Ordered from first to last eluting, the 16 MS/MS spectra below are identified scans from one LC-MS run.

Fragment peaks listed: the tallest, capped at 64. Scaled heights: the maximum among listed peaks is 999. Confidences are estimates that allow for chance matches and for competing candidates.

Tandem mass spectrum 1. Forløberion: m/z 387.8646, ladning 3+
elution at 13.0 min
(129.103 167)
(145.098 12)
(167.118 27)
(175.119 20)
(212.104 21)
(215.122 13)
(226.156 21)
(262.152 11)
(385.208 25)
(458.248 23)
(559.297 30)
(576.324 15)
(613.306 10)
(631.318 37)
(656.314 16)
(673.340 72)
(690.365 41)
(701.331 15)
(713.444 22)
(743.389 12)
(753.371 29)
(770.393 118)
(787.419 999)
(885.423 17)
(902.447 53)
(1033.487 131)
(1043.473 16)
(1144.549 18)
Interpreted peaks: 175.12 (y1 +R); 262.15 (y2 +S); 576.32 (y5 +TGR); 690.37 (y6 +N); 787.42 (y7 +P); 902.45 (y8 +D); 1033.49 (y9 +M); 458.25 (y4-NH3); 559.30 (y5-NH3); 673.34 (y6-NH3); 770.39 (y7-NH3); 385.21 (y7-H2O 2+); 885.42 (y8-NH3); 212.10 (int. PN); 613.31 (int. PNTGRS)
Rank 1: KMDPNTGRSR, probability 99%
Molecular formula: C45H80N18O16S
Matched intensity: 80%
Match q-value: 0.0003
Protein match: Heterogeneous nuclear ribonucleoprotein A/B (HNRNPAB, Q99729)
Taxon: Homo sapiens

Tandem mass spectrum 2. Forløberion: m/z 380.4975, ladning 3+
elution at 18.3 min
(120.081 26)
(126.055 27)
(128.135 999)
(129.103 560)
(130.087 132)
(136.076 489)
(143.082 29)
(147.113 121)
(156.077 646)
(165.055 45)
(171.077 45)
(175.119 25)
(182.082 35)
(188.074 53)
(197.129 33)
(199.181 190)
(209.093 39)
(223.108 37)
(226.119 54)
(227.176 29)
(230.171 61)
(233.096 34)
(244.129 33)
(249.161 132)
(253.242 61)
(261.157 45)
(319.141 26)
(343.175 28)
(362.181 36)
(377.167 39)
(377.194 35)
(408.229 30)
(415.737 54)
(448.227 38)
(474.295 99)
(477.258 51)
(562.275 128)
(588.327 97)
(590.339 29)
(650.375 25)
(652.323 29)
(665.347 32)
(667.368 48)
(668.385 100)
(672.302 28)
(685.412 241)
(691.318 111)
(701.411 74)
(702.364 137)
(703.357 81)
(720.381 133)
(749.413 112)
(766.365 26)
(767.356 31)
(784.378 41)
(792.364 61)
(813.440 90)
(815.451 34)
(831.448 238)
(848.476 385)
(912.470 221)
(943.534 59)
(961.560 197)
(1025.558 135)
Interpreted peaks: 182.08 (y1 +Y); 319.14 (y2 +H); 562.28 (y4 +SR); 691.32 (y5 +E); 792.36 (y6 +T); 233.10 (a2); 136.08 (imm Y)
Rank 1: MESTESRHY, probability 90%
Molecular formula: C46H70N14O18S
Matched intensity: 12%
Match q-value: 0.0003
Protein match: Double-stranded RNA-specific adenosine deaminase (ADAR, P55265)
Taxon: Homo sapiens

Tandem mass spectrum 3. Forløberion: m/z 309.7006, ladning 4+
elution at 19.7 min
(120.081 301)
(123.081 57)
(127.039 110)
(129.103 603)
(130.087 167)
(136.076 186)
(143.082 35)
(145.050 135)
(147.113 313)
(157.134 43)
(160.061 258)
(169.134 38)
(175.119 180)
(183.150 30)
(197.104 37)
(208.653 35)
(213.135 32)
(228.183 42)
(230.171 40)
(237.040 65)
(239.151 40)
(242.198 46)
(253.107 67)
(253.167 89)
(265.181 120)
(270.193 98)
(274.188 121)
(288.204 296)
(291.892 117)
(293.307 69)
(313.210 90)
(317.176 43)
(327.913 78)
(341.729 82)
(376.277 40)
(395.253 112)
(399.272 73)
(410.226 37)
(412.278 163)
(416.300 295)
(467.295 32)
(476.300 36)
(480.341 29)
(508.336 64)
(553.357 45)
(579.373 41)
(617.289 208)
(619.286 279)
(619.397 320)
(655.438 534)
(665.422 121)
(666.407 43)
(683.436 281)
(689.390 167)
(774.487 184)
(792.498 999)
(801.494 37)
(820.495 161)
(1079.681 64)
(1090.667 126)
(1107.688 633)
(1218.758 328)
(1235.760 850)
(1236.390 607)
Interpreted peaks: 147.11 (y1 +K); 416.30 (y3 +LR); 208.65 (y3 2+); 553.36 (y4 +H); 1079.68 (y9); 412.28 (b3 +RVR); 683.44 (b6 +LAS); 820.50 (b7 +H); 467.30 (b8 2+ +L); 129.10 (y1-H2O); 130.09 (y1-NH3); 399.27 (y3-NH3); 239.15 (b2-NH3); 395.25 (b3-NH3); 508.34 (b4-NH3); 579.37 (b5-NH3); 665.42 (b6-H2O); 666.41 (b6-NH3); 228.18 (a2); 655.44 (a6); 792.50 (a7)
Rank 1: RVRLASHLRK, probability 99%
Molecular formula: C53H98N22O12
Matched intensity: 39%
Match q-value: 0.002
Protein match: Apolipoprotein E (APOE, P02649)
Taxon: Homo sapiens

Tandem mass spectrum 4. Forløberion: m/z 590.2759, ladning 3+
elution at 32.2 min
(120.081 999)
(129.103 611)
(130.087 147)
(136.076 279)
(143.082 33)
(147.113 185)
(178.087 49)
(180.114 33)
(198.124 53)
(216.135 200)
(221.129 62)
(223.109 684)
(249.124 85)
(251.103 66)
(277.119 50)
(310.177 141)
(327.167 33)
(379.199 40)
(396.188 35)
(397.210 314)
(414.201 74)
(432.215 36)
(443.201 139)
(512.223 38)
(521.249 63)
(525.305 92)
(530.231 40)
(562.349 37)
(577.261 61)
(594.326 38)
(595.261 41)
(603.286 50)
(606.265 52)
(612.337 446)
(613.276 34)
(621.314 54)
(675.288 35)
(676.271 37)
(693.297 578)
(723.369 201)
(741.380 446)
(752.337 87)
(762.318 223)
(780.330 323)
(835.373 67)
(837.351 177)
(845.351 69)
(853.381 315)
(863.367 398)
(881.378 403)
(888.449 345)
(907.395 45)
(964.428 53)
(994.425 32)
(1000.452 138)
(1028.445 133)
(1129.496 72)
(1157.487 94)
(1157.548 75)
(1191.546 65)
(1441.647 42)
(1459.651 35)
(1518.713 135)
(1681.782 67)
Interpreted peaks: 147.11 (y1 +K); 310.18 (y2 +Y); 397.21 (y3 +S); 525.31 (y4 +K); 612.34 (y5 +S); 741.38 (y6 +E); 888.45 (y7 +F); 1191.55 (y10 +DST); 1518.71 (y13 +NRG); 1681.78 (y14 +Y); 251.10 (b2 +SY); 521.25 (b4 +NR); 693.30 (b6 +GD); 780.33 (b7 +S); 881.38 (b8 +T); 1028.45 (b9 +F); 1157.49 (b10 +E); 1459.65 (b13 +SKS); 129.10 (y1-H2O); 130.09 (y1-NH3); 379.20 (y3-H2O); 594.33 (y5-H2O); 723.37 (y6-H2O); 675.29 (b6-H2O); 676.27 (b6-NH3); 762.32 (b7-H2O); 863.37 (b8-H2O); 1441.65 (b13-H2O); 223.11 (a2); 752.34 (a7); 853.38 (a8); 1000.45 (a9); 1129.50 (a10); 198.12 (int. SK-H2O); 216.14 (int. SK); 221.13 (int. TF-CO); 249.12 (int. TF); 277.12 (int. FE); 443.20 (int. NRGD); 120.08 (imm F); 136.08 (imm Y)
Rank 1: SYNRGDSTFESKSYK, probability 99%
Molecular formula: C76H113N21O28
Matched intensity: 88%
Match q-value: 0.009
Protein match: Fibrinogen alpha chain (FGA, P02671)
Taxon: Homo sapiens

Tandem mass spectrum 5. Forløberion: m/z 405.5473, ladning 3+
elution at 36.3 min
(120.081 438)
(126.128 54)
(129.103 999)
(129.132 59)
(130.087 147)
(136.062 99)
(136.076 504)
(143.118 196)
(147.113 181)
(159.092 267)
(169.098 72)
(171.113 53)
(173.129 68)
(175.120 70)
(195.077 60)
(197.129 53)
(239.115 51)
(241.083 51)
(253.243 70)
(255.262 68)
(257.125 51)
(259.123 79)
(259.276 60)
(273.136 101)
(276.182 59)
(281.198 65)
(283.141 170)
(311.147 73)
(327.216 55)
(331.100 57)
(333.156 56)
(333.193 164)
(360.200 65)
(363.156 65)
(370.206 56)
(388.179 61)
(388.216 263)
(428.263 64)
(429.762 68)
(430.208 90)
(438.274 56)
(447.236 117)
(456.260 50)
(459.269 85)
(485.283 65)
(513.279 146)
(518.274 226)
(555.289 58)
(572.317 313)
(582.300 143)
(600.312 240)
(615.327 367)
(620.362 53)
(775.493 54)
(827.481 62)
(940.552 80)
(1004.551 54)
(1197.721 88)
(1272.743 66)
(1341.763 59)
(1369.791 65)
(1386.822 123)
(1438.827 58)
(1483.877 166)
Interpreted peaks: 147.11 (y1 +K); 333.19 (y2 +W); 447.24 (y3 +N); 518.27 (y4 +A); 615.33 (y5 +P); 171.11 (b2 +AV); 327.22 (b3 +R); 456.26 (b4 +E); 513.28 (b5 +G); 600.31 (b6 +S); 129.10 (y1-H2O); 130.09 (y1-NH3); 430.21 (y3-NH3); 582.30 (b6-H2O); 143.12 (a2); 428.26 (a4); 485.28 (a5); 572.32 (a6); 283.14 (int. PAN); 159.09 (imm W)
Rank 1: AVREGSPANWK, probability 99%
Molecular formula: C53H83N17O16
Matched intensity: 50%
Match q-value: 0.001
Protein match: Actin-like protein 6A (ACTL6A, O96019)
Taxon: Homo sapiens

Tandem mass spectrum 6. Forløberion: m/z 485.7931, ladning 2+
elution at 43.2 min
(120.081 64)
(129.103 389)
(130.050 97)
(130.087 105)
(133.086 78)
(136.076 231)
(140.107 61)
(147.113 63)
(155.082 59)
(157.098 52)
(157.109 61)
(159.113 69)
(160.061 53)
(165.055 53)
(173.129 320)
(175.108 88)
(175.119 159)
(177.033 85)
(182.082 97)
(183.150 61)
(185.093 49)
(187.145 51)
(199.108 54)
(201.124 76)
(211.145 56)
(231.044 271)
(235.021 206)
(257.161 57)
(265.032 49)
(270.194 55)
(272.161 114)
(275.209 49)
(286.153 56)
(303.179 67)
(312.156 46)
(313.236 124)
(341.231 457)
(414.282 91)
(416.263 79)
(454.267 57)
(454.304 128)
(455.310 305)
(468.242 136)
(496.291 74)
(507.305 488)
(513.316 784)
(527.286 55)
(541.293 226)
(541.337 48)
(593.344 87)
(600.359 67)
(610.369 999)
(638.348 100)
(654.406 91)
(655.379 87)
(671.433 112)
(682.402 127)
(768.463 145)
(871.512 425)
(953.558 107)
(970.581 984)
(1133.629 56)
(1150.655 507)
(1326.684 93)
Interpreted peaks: 175.11 (y2 +GV); 272.16 (y3 +P); 270.19 (b2 +RL); 600.36 (b5 +RSS); 157.10 (y2-H2O); 527.29 (y6-H2O); 682.40 (b6-NH3); 970.58 (prec)
Rank 1: RLRSSVPGV, probability 90%
Molecular formula: C41H75N15O12
Matched intensity: 15%
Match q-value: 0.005
Protein match: Vimentin (VIM, P08670)
Taxon: Homo sapiens

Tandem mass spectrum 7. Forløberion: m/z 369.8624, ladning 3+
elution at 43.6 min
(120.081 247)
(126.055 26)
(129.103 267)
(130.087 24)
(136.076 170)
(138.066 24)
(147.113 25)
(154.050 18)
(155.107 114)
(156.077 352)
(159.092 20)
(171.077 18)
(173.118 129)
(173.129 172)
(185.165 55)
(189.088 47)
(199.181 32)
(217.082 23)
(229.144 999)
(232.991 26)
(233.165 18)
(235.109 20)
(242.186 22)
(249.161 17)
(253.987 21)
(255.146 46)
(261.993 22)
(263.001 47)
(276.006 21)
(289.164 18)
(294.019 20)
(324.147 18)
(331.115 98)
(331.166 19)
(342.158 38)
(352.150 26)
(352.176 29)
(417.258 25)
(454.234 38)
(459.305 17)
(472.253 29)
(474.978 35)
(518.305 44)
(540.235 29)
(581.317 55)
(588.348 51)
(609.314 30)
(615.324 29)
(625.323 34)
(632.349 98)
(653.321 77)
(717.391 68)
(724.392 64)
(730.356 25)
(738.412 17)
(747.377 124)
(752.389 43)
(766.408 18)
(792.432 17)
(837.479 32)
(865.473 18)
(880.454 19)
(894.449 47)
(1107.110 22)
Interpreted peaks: 156.08 (y1 +H); 255.15 (y2 +V); 792.43 (y6); 454.23 (y7 2+ +D); 472.25 (b4); 609.31 (b5 +H); 138.07 (y1-H2O); 173.13 (a2); 581.32 (a5)
Rank 1: SLDRHMLVH, probability 99%
Molecular formula: C47H78N16O13S
Matched intensity: 17%
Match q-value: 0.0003
Protein match: Ras-responsive element-binding protein 1 (RREB1, Q92766)
Taxon: Homo sapiens

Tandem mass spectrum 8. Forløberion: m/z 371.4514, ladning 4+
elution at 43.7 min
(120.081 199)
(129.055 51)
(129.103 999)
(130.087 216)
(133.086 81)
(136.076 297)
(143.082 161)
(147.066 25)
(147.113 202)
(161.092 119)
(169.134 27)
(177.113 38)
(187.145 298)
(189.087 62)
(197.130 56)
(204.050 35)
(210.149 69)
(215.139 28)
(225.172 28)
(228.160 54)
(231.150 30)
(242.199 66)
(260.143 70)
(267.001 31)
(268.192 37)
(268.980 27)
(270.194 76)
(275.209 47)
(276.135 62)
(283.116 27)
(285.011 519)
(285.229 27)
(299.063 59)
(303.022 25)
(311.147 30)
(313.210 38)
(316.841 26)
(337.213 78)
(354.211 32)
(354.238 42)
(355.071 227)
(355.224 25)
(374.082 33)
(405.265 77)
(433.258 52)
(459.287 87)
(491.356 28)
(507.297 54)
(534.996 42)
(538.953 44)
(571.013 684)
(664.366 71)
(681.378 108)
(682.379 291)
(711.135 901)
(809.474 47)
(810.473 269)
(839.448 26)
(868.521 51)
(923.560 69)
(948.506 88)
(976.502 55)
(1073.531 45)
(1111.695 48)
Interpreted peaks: 147.11 (y1 +K); 197.13 (y3 2+ +FV); 507.30 (y4 +N); 270.19 (b2 +RL); 433.26 (b3 +Y); 839.45 (b6 +KYD); 976.50 (b7 +H); 129.10 (y1-H2O); 130.09 (y1-NH3); 1073.53 (b8-NH3); 242.20 (a2); 405.27 (a3); 948.51 (a7); 120.08 (imm F); 136.08 (imm Y)
Rank 1: RLYKYDHNFVK, probability 99%
Molecular formula: C70H103N19O17
Matched intensity: 32%
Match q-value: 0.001
Protein match: Dipeptidyl peptidase 1 (CTSC, P53634)
Taxon: Homo sapiens

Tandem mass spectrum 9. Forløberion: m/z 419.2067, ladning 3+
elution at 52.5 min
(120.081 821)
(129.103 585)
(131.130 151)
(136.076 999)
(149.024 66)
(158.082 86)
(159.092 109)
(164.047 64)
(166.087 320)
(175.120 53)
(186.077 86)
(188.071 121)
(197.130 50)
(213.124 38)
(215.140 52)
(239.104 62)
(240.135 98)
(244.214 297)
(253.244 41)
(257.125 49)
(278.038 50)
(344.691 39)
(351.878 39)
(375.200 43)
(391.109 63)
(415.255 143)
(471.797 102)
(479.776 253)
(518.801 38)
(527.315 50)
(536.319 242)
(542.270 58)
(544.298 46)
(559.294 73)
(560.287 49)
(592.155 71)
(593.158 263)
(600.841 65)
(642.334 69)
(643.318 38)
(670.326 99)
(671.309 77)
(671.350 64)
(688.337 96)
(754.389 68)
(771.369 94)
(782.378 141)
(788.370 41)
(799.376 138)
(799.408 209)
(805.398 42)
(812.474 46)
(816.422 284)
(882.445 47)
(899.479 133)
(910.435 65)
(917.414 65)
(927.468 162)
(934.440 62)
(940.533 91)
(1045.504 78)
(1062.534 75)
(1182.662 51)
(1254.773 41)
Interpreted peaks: 166.09 (y1 +F); 671.35 (b6); 799.41 (b7 +Q); 927.47 (b8 +Q); 240.14 (b2-H2O); 782.38 (b7-NH3); 910.44 (b8-NH3); 120.08 (imm F); 136.08 (imm Y)
Rank 1: KEADRAQQYF, probability 90%
Molecular formula: C55H82N16O18
Matched intensity: 35%
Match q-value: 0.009
Protein match: Formin-binding protein 1 (FNBP1, Q96RU3)
Taxon: Homo sapiens

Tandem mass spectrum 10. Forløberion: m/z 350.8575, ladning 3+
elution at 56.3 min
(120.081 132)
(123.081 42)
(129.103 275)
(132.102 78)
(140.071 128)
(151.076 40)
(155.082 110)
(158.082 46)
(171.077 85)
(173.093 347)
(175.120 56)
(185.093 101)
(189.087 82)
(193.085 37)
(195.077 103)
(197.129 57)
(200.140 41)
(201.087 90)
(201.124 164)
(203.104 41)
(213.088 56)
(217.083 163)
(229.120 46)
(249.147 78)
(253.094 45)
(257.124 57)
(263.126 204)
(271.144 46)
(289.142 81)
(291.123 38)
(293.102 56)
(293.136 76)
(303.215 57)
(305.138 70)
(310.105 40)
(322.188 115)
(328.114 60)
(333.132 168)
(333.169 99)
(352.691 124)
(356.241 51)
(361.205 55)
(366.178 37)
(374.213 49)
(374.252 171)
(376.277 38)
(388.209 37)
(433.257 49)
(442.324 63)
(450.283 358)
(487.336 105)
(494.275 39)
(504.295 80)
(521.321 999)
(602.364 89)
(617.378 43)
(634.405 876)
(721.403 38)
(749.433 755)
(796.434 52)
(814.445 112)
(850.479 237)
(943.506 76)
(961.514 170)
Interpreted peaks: 322.19 (y2 +RF); 450.28 (y3 +K); 521.32 (y4 +A); 634.41 (y5 +L); 749.43 (y6 +D); 850.48 (y7 +T); 201.09 (b2 +AE); 433.26 (y3-NH3); 504.30 (y4-NH3); 617.38 (y5-NH3); 961.51 (y8-H2O); 173.09 (a2); 189.09 (int. TD-CO); 200.14 (int. AK); 201.12 (int. DL-CO); 217.08 (int. TD); 229.12 (int. DL); 356.24 (int. AKR); 120.08 (imm F)
Rank 1: AETDLAKRF, probability 99%
Molecular formula: C46H75N13O15
Matched intensity: 58%
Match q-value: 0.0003
Protein match: Protein disulfide-isomerase A4 (PDIA4, P13667)
Taxon: Homo sapiens

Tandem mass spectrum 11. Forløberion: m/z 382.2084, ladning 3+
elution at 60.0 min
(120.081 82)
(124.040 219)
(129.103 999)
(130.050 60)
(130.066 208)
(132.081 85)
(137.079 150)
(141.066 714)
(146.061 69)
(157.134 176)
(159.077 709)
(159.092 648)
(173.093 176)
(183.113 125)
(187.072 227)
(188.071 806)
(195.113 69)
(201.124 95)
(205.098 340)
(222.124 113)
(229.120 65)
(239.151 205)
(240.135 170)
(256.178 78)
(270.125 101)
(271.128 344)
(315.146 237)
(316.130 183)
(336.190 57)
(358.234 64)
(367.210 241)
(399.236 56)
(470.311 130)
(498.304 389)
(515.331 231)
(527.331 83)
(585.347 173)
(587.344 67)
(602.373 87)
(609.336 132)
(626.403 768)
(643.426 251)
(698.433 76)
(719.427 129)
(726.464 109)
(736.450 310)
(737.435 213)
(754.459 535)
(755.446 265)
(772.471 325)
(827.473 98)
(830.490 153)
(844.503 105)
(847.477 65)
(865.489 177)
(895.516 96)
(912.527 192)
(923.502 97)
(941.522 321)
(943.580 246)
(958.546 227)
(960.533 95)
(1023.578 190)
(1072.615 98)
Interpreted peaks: 205.10 (y1 +W); 958.55 (y7); 187.07 (b2 +GE); 315.15 (y2-H2O); 316.13 (y2-NH3); 941.52 (y7-NH3); 923.50 (b8-NH3); 159.08 (a2); 159.09 (imm W)
Rank 1: GEVRLEKQW, probability 85%
Molecular formula: C51H81N15O15
Matched intensity: 21%
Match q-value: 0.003
Protein match: 5'-3' exoribonuclease 1 (XRN1, Q8IZH2)
Taxon: Homo sapiens

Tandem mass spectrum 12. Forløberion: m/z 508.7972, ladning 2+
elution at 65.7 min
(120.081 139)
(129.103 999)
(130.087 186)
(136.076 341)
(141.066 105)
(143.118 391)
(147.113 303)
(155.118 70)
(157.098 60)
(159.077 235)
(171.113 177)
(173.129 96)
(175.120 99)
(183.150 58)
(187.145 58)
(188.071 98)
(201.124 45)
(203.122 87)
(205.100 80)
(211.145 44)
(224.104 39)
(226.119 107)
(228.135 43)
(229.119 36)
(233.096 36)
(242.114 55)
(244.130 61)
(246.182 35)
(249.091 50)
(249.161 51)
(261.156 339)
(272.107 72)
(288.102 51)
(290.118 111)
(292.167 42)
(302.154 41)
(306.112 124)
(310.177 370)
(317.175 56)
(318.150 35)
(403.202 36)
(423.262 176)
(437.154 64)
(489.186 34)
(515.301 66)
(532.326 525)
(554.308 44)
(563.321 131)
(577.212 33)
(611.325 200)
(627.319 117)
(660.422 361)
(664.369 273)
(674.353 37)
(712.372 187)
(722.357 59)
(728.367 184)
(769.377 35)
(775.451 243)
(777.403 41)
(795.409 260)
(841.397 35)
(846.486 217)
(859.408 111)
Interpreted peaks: 175.12 (y1 +R); 532.33 (y4 +PLF); 660.42 (y5 +K); 775.45 (y6 +D); 846.49 (y7 +A); 171.11 (b2 +GL); 515.30 (y4-NH3); 143.12 (a2); 120.08 (imm F)
Rank 1: GLADKPLFR, probability 98%
Molecular formula: C47H77N13O12
Matched intensity: 25%
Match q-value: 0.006
Protein match: Multiple PDZ domain protein (MPDZ, O75970)
Taxon: Homo sapiens
Apparently also in the isolation window: GTM[Oxidation]TGMLYK/2 at m/z 509.24, with 147.11 (y1); 159.08 (b2); 306.11 (b3); 310.18 (y2); 423.26 (y3); 611.33 (y5); 712.37 (y6); 859.41 (y7)

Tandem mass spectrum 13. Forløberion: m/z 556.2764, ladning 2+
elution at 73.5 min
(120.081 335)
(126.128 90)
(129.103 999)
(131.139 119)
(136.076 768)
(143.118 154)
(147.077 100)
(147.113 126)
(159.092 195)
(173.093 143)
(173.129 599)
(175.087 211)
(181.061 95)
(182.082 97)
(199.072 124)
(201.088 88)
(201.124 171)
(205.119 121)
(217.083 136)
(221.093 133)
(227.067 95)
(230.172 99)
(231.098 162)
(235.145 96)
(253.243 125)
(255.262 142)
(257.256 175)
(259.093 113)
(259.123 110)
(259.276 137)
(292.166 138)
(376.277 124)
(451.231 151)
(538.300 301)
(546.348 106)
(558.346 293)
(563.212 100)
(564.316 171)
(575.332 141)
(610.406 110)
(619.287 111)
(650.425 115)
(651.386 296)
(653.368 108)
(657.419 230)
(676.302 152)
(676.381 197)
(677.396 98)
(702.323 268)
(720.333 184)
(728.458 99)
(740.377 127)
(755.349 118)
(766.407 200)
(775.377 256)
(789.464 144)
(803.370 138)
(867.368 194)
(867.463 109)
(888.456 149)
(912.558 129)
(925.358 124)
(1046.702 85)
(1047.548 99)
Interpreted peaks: 740.38 (y6); 259.09 (b2 +EE); 575.33 (y5-CH4SO); 676.38 (y6-CH4SO); 789.46 (y7-CH4SO); 231.10 (a2); 120.08 (imm F)
Rank 1: EELTAVM[Oxidation]RF, probability 90%
Molecular formula: C48H78N12O16S
Matched intensity: 11%
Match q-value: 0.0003

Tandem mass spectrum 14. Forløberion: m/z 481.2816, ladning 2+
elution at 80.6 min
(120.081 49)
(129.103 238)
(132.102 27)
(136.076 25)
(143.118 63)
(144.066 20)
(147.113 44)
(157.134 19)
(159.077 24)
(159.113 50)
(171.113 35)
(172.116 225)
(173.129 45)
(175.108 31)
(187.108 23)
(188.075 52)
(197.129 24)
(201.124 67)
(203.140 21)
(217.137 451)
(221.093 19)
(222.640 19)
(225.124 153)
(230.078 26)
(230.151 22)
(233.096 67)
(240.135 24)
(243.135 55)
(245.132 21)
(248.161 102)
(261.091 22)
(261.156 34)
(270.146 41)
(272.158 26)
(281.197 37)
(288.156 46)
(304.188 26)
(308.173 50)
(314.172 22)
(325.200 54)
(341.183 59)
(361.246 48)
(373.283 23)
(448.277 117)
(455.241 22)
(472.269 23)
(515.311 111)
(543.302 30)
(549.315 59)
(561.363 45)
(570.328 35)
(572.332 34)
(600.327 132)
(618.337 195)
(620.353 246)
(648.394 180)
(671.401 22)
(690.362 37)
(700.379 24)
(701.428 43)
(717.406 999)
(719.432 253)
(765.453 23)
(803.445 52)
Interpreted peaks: 147.11 (y1 +K); 248.16 (y2 +T); 361.25 (y3 +I); 448.28 (y4 +S); 561.36 (y5 +L); 648.39 (y6 +S); 719.43 (y7 +A); 243.14 (b2 +LE); 314.17 (b3 +A); 129.10 (y1-H2O); 230.15 (y2-H2O); 701.43 (y7-H2O); 225.12 (b2-H2O); 270.15 (int. SLS-H2O); 288.16 (int. SLS)
Rank 1: LEASLSITK, probability 99%
Molecular formula: C42H76N10O15
Matched intensity: 27%
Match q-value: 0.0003
Protein match: NPC1-like intracellular cholesterol transporter 1 (NPC1L1, Q9UHC9)
Taxon: Homo sapiens

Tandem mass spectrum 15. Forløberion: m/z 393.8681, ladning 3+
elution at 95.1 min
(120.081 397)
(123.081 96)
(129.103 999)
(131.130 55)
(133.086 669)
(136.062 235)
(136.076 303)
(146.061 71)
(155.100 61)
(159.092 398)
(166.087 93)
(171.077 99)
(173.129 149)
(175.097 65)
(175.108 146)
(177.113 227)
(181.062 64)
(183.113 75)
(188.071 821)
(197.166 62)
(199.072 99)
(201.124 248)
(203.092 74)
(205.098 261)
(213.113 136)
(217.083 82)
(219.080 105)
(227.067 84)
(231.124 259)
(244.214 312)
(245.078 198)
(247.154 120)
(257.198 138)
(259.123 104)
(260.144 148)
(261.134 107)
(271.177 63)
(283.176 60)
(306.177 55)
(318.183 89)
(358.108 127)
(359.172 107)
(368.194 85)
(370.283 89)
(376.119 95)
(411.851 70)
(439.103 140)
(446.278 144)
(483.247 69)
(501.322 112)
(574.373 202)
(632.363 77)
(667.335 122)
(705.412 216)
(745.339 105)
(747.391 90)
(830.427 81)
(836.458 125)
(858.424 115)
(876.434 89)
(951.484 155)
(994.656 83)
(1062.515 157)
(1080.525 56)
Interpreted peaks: 205.10 (y1 +W); 318.18 (y2 +L); 446.28 (y3 +K); 574.37 (y4 +K); 705.41 (y5 +M); 836.46 (y6 +M); 951.48 (y7 +D); 1080.53 (y8 +E); 1062.52 (y8-H2O); 201.12 (a2); 159.09 (imm W)
Rank 1: VEDMMKKLW, probability 99%
Molecular formula: C53H86N12O14S2
Matched intensity: 19%
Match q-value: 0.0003
Protein match: Elongation factor 2 (EEF2, P13639)
Taxon: Homo sapiens

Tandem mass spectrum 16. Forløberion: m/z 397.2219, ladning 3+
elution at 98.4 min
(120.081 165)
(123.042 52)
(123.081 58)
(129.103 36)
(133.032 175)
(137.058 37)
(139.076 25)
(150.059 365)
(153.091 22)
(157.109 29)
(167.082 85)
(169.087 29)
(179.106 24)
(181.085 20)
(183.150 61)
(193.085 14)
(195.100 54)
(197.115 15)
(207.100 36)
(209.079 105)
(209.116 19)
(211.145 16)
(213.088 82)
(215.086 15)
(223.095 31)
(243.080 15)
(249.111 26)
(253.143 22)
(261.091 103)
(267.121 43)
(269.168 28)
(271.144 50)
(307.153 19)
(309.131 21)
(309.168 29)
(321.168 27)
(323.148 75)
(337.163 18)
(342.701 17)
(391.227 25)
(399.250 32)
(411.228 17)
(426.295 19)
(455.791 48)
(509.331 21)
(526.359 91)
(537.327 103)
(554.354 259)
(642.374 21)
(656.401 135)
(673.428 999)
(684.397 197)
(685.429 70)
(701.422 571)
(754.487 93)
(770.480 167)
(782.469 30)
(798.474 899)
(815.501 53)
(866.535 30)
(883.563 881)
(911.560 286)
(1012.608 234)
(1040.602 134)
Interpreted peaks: 150.06 (y1 +M); 157.11 (b2 2+ +RR); 426.30 (b3 +I); 554.35 (b4 +Q); 701.42 (b5 +F); 798.47 (b6 +P); 911.56 (b7 +I); 1040.60 (b8 +E); 261.09 (y2-H2O); 537.33 (b4-NH3); 269.17 (b4-NH3 2+); 684.40 (b5-NH3); 342.70 (b5-NH3 2+); 391.23 (b6-NH3 2+); 526.36 (a4); 673.43 (a5); 770.48 (a6); 883.56 (a7); 1012.61 (a8); 183.15 (int. PI-CO); 211.15 (int. PI); 120.08 (imm F)
Rank 1: RRIQFPIEM, probability 99%
Molecular formula: C53H88N16O13S
Matched intensity: 76%
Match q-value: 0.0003

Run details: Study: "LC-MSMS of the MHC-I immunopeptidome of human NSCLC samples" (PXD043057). Sample source (organism): Homo sapiens. The peptides were analyzed without enzymatic digestion. Measurements were performed with orbitrap as the instrument.